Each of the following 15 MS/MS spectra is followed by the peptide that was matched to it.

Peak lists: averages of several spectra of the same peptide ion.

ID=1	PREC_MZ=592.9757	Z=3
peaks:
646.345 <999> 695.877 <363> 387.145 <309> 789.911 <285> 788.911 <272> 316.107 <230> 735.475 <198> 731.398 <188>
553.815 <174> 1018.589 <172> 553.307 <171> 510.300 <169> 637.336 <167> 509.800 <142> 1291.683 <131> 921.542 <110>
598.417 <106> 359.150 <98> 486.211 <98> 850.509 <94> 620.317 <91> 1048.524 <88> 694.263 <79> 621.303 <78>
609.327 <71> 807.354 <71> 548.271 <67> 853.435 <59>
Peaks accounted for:
  316.107 b3
  359.150 a4
  387.145 b4
  486.211 b5
  509.800 y9++
  510.300 y9++ isotope
  553.307 y10++
  553.815 y10++ isotope
  598.417 y5
  609.327 y11-NH3++
  637.336 y12-H2O++
  646.345 y12++
  695.877 y13++
  731.398 y14++
  735.475 y6
  788.911 y15++
  850.509 y7
  853.435 y16++
  921.542 y8
  1018.589 y9
  1291.683 y12
Proposed peptide: AEDAVGESPAN(deam)HILKPK
Certainty: firm, 99%
Calculated mass: 1775.9054 Da
Bonds covered: 11 of 16

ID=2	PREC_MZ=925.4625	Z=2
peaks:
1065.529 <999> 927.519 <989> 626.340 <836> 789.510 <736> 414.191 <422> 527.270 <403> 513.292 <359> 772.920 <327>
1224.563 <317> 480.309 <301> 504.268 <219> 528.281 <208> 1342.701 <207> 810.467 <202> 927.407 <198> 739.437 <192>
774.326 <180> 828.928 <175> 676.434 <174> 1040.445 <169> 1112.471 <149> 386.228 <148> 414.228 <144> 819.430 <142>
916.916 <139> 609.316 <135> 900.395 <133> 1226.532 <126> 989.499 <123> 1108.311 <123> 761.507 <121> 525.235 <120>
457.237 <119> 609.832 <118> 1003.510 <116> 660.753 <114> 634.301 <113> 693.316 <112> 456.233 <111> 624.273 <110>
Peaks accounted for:
  414.191 b4
  456.233 int(DQVL)
  504.268 y4
  527.270 b5
  528.281 b5 isotope
  609.316 b6-NH3
  626.340 b6
  739.437 b7
  810.467 b8
  916.916 p-NH3++
  1040.445 y8
  1224.563 y10
Proposed peptide: ADQVLVIAEDYETLDR
Certainty: good, 90%
Calculated mass: 1848.9105 Da
Bonds covered: 6 of 15

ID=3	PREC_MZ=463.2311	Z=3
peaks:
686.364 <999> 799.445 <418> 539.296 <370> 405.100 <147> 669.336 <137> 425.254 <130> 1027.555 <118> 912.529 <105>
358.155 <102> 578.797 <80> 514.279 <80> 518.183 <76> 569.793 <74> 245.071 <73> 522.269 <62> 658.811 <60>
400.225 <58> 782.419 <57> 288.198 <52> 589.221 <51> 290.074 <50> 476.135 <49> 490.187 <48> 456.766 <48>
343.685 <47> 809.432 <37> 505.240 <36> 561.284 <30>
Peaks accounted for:
  245.071 int(ED)
  288.198 y2
  290.074 int(C(cam)E)
  343.685 y5++
  358.155 int(EDL)
  400.225 y6++
  405.100 int(C(cam)ED)
  425.254 y3
  456.766 y7++
  476.135 b4
  514.279 y8++
  518.183 int(C(cam)EDL)
  522.269 y4-NH3
  539.296 y4
  569.793 y9-H2O++
  578.797 y9++
  589.221 b5
  658.811 y10++
  669.336 y5-NH3
  686.364 y5
  782.419 y6-NH3
  799.445 y6
  912.529 y7
  1027.555 y8
Proposed peptide: AC(cam)EDLIFNHLR
Certainty: firm, 99%
Calculated mass: 1386.6714 Da
Bonds covered: 9 of 10

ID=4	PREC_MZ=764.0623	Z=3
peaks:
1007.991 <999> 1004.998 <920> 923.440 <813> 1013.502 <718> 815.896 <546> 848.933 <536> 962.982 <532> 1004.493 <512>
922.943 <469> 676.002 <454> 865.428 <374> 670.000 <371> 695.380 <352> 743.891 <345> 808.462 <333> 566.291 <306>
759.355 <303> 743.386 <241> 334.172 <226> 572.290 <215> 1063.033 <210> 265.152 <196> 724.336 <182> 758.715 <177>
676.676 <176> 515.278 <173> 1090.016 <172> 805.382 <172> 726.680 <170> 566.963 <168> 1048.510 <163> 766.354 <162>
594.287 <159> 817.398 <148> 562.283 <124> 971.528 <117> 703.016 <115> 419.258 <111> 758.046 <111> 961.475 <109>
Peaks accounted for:
  265.152 y2
  334.172 int(IYG)
  572.290 b10++
  594.287 y5
  695.380 b6
  743.386 b13++
  743.891 b13++ isotope
  758.046 p-H2O+++
  805.382 y7
  808.462 b7
  848.933 b15++
  961.475 y8
  962.982 b17++
  971.528 b8
  1004.493 b18-H2O++
  1004.998 b18-NH3++
  1013.502 b18++
  1048.510 y9
  1063.033 b19++
Proposed peptide: C(cam)VKPPIIYGDVSRPNPMTVF
Certainty: firm, 99%
Calculated mass: 2289.1650 Da
Bonds covered: 11 of 19

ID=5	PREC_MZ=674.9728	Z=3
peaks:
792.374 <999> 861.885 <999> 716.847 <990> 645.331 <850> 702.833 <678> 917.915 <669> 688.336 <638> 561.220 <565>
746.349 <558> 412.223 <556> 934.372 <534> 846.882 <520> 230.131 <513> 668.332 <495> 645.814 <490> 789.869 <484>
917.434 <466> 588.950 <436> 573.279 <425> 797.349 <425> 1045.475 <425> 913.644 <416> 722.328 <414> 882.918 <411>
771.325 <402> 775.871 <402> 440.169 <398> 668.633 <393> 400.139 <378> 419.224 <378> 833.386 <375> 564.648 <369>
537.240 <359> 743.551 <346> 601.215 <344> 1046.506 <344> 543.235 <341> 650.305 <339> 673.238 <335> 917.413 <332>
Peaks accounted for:
  412.223 y3
  601.215 b7-H2O
  645.814 y10-NH3++
  688.336 y5
  702.833 y11++
  746.349 y12++
  789.869 y13++
  833.386 y14++
  861.885 y15++
  917.413 y16-NH3++
  917.915 y16-NH3++ isotope
  1045.475 y8
Proposed peptide: DGQGSSSPYVEVEFEHQK
Certainty: good, 90%
Calculated mass: 2021.8967 Da
Bonds covered: 8 of 17

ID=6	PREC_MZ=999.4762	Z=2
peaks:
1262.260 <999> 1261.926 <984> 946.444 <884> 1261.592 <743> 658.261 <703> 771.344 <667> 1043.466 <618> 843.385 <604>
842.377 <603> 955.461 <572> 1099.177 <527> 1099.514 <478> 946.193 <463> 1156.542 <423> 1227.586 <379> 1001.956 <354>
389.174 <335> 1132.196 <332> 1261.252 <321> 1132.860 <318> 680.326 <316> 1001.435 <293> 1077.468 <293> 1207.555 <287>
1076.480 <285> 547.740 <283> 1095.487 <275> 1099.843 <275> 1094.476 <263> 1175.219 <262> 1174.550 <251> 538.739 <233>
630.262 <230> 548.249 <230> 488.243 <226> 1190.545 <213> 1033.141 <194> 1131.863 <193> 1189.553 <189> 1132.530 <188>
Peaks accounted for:
  630.262 a7
  658.261 b7
  680.326 y6
  771.344 b8
  842.377 b9
  843.385 y7
  955.461 b10
  1043.466 y9
  1156.542 y10
  1227.586 y11
Proposed peptide: DEDAGGLIAIAEYGQQYGK
Certainty: good, 90%
Calculated mass: 1996.9378 Da
Bonds covered: 6 of 18

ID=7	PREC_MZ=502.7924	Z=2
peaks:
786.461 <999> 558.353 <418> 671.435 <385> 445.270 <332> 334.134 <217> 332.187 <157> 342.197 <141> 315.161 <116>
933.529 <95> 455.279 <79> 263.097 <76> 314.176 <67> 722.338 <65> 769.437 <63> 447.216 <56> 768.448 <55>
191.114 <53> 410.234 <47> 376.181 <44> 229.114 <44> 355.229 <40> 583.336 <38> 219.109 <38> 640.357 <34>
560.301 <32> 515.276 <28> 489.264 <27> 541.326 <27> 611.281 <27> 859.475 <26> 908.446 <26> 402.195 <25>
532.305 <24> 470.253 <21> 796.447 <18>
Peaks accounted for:
  191.114 a2
  219.109 b2
  229.114 int(DL)
  263.097 int(FD)
  314.176 y3-H2O
  315.161 y3-NH3
  332.187 y3
  334.134 b3
  342.197 int(DLL)
  355.229 int(LLQ)
  376.181 int(FDL)
  445.270 y4
  447.216 b4
  455.279 int(DLLL)
  489.264 int(FDLL)
  532.305 a5
  541.326 y5-NH3
  558.353 y5
  560.301 b5
  671.435 y6
  768.448 y7-H2O
  769.437 y7-NH3
  786.461 y7
  933.529 y8
Proposed peptide: AFDLLLQGK
Certainty: firm, 99%
Calculated mass: 1003.5702 Da
Bonds covered: 6 of 8

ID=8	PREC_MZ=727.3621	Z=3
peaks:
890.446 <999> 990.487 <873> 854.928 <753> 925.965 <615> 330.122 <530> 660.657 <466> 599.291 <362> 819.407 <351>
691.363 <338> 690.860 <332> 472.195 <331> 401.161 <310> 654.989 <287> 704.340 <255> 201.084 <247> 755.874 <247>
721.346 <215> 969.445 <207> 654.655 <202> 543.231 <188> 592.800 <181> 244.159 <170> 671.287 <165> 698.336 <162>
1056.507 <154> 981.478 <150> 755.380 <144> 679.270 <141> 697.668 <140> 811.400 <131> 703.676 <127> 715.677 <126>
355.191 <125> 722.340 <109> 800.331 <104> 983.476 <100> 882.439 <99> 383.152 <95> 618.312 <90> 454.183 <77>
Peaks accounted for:
  201.084 b2
  244.159 y2
  330.122 b3
  355.191 y3-H2O
  383.152 b4-H2O
  401.161 b4
  454.183 b5-H2O
  472.195 b5
  543.231 b6
  592.800 y10++
  599.291 y5
  660.657 y18+++
  671.287 b7
  690.860 y12++
  691.363 y12++ isotope
  703.676 y19+++
  721.346 p-H2O+++
  755.380 y13++
  755.874 y13++ isotope
  800.331 b8
  819.407 y14++
  854.928 y15++
  890.446 y16++
  925.965 y17++
  981.478 y18-H2O++
  990.487 y18++
  1056.507 y9
Proposed peptide: AEEAAAQEPVKEEAKPEEPK
Certainty: firm, 99%
Calculated mass: 2179.0645 Da
Bonds covered: 12 of 19

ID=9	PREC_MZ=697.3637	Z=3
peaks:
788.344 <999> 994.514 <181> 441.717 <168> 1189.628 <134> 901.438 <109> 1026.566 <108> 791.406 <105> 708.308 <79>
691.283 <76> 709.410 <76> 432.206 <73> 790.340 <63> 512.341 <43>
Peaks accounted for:
  512.341 b5
  691.283 y6
  709.410 b7-H2O
  788.344 y7
  901.438 y8
  1026.566 b10
  1189.628 b11
Proposed peptide: ALILTNTIADYLPDEQSGR
Certainty: good, 90%
Calculated mass: 2089.0691 Da
Bonds covered: 5 of 18

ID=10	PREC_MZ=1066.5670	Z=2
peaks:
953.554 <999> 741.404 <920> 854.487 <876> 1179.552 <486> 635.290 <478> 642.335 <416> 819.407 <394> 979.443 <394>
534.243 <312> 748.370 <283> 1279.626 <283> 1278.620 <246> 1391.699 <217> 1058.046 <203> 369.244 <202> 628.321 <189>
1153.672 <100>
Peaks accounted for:
  369.244 b4
  534.243 y4
  635.290 y5
  642.335 b7
  741.404 b8
  748.370 y6
  819.407 y7
  854.487 b9
  953.554 b10
  979.443 y8
  1058.046 p-NH3++
  1153.672 b12
  1179.552 y10
  1278.620 y11
  1279.626 y11 isotope
  1391.699 y12
Proposed peptide: ALALASDVLVLSC(cam)ALTEETR
Certainty: firm, 99%
Calculated mass: 2131.1195 Da
Bonds covered: 10 of 19

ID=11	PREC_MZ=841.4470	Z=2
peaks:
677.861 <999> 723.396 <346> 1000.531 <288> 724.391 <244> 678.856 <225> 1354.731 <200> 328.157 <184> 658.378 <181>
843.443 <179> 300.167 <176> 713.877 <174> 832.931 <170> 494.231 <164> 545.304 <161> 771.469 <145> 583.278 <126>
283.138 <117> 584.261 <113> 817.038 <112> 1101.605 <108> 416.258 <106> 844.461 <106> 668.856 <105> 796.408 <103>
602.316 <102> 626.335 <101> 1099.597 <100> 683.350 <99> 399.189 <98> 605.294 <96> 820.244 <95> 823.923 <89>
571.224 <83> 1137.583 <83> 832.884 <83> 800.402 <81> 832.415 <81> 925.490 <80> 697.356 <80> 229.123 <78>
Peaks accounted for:
  300.167 a5
  328.157 b5
  416.258 y3
  494.231 b7-H2O
  545.304 y4
  583.278 b8
  584.261 int(PSAVDN)
  658.378 y5
  668.856 y12-H2O++
  677.861 y12++
  771.469 y6
  832.415 p-H2O++
  832.931 p-NH3++
  1000.531 y8
  1099.597 y9
  1137.583 b13
  1354.731 y12
Proposed peptide: AGGAAPSAVDNILEQIR
Certainty: good, 90%
Calculated mass: 1680.8795 Da
Bonds covered: 7 of 16

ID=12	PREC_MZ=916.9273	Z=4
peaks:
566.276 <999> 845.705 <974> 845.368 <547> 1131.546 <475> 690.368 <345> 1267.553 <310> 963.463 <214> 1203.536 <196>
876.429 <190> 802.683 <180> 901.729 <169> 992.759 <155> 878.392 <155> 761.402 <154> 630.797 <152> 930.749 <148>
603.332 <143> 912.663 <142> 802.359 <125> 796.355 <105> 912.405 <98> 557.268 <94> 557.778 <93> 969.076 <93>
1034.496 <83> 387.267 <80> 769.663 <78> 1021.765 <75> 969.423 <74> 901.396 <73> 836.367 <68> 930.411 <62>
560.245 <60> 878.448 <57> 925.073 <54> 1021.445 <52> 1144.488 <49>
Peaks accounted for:
  387.267 y3
  557.268 y11-H2O++
  557.778 y11-H2O++ isotope
  566.276 y11++
  603.332 y5
  630.797 y12++
  690.368 y6
  761.402 y7
  802.359 b21+++
  802.683 b21+++ isotope
  845.368 b22+++
  845.705 b22+++ isotope
  876.429 y8
  901.396 b24+++
  901.729 b24+++ isotope
  912.405 p-H2O++++
  912.663 p-NH3++++
  930.411 b25+++
  930.749 b25+++ isotope
  963.463 y9
  1021.445 b28+++
  1021.765 b28+++ isotope
  1034.496 y10
  1131.546 y11
  1144.488 b20-H2O++
  1267.553 b22++
Proposed peptide: AMGQHVEHVEFEGQHHGFFTVEPASDASSELVR
Certainty: good, 90%
Calculated mass: 3663.6801 Da
Bonds covered: 9 of 32

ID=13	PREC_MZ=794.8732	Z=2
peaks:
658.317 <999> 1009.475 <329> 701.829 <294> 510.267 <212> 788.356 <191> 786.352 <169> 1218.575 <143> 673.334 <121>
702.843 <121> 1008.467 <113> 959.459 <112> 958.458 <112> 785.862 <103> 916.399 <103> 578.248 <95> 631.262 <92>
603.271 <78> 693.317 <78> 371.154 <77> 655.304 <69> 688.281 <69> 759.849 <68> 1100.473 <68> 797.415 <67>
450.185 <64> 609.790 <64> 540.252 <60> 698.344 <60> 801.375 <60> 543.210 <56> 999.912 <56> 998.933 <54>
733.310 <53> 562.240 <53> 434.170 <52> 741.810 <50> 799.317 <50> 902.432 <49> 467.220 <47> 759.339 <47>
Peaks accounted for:
  371.154 b4
  450.185 b5-H2O
  510.267 y4
  603.271 a6
  609.790 y10++
  631.262 b6
  658.317 y11++
  673.334 y5
  688.281 b7
  693.317 y12-NH3++
  701.829 y12++
  759.339 y13++
  759.849 y13++ isotope
  785.862 p-H2O++
  786.352 p-NH3++
  788.356 y6
  801.375 b8
  916.399 b9
  958.458 y8
  959.459 y8 isotope
  1218.575 y10
Proposed peptide: ADSPPYGLDYPTHR
Certainty: firm, 99%
Calculated mass: 1587.7318 Da
Bonds covered: 9 of 13

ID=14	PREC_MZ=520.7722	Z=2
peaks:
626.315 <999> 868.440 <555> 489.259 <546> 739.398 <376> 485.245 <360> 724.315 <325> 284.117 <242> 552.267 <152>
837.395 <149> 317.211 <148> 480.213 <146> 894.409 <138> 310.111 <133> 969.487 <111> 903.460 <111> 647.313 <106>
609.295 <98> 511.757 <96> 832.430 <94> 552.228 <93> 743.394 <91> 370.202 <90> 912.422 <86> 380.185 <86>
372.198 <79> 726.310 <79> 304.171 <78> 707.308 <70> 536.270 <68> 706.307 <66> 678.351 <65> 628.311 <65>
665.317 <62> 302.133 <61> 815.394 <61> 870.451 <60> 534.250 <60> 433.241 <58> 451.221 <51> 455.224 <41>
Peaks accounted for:
  284.117 b3-H2O
  302.133 b3
  310.111 int(HGD)
  317.211 y3
  370.202 y7++
  380.185 int(ELH)
  485.245 y9++
  489.259 y5
  511.757 p-H2O++
  534.250 b5-H2O
  552.267 b5
  609.295 b6
  626.315 y6
  706.307 b7-H2O
  724.315 b7
  739.398 y7
  837.395 b8
  868.440 y8
  894.409 b9
  969.487 y9
Proposed peptide: ATELHGDLGK
Certainty: firm, 99%
Calculated mass: 1039.5298 Da
Bonds covered: 9 of 9

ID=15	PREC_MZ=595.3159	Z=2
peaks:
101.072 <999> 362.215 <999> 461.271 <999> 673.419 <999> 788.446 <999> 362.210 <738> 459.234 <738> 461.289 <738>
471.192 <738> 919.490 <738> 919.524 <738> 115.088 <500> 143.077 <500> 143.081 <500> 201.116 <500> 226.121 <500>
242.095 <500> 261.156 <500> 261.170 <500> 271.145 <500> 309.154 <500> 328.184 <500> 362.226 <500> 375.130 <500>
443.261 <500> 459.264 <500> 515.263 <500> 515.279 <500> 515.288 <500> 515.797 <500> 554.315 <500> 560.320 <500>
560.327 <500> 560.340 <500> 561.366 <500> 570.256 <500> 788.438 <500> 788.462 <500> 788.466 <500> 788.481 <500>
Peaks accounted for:
  101.072 immonium Q
  115.088 a2
  143.081 b2
  261.156 y2
  271.145 b3
  328.184 int(DIV)
  362.210 y3
  375.130 int(QMD)
  443.261 y4-H2O
  461.271 y4
  515.279 y9-H2O++
  560.340 y5
  673.419 y6
  788.446 y7
  919.490 y8
Proposed peptide: AAQMDIVVTNK
Certainty: firm, 99%
Calculated mass: 1188.6173 Da
Bonds covered: 8 of 10

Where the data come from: Organism of origin: Zea mays. Fragmentation = CID.